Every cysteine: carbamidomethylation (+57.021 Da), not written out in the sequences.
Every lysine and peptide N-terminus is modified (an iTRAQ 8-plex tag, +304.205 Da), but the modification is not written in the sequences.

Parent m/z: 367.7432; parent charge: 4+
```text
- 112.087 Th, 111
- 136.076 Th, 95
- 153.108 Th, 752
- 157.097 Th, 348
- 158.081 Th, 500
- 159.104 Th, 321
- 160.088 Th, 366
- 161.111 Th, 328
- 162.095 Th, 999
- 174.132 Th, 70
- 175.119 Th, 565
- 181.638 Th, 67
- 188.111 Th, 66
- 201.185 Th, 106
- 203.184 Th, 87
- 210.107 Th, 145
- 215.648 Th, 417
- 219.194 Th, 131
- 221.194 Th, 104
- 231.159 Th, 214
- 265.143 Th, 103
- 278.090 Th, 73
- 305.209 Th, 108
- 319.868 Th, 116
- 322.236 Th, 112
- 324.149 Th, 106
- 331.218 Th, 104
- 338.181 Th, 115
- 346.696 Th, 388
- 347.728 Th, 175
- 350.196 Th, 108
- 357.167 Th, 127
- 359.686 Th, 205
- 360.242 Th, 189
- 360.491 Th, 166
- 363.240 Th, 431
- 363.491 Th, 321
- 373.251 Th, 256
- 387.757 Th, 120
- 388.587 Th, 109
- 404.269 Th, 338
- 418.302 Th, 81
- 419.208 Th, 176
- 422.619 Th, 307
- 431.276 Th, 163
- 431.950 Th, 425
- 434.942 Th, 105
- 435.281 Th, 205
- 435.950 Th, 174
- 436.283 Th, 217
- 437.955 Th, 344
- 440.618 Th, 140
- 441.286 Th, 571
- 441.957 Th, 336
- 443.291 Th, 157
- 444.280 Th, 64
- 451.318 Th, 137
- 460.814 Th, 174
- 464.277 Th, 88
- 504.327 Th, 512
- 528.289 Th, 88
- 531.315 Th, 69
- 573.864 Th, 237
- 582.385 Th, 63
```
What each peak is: y_1 +R 175.119 | y_3^2 +SK 347.728 | y_4^2 +I 404.269 | y_5^2 +L 460.814 | y_6^2 +S 504.327 | b_1^2 +R 231.159 | b_3^2 +SL 331.218 | b_4^2 +I 387.757 | b_5^2 +S 431.276 | b_6^3 +K 431.950 | b_2-NH3 531.315 | parent-H2O^4 363.240 | parent-NH3^4 363.491 | imm R-NH3 112.087 | cleaved tag 305.209
Likeliest peptide: RSLISKR [0.98]
Calculated monoisotopic mass: 1466.9507 Da | Error: -4.7 ppm | Intensity explained: 27% | Bonds covered: 6 of 6 | From protein: 40S ribosomal protein S6 (PHATR_18559, B5Y4X4) | Position in protein: 225-231 | Species: Phaeodactylum tricornutum | Measured neutral mass: 1466.944 Da | Order not fixed by the main ion series: none

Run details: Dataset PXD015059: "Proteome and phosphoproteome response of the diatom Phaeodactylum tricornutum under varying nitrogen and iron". Species sampled: Phaeodactylum tricornutum. The sample: material: cells. Protein cleavage by trypsin. MS used: LTQ Orbitrap Velos.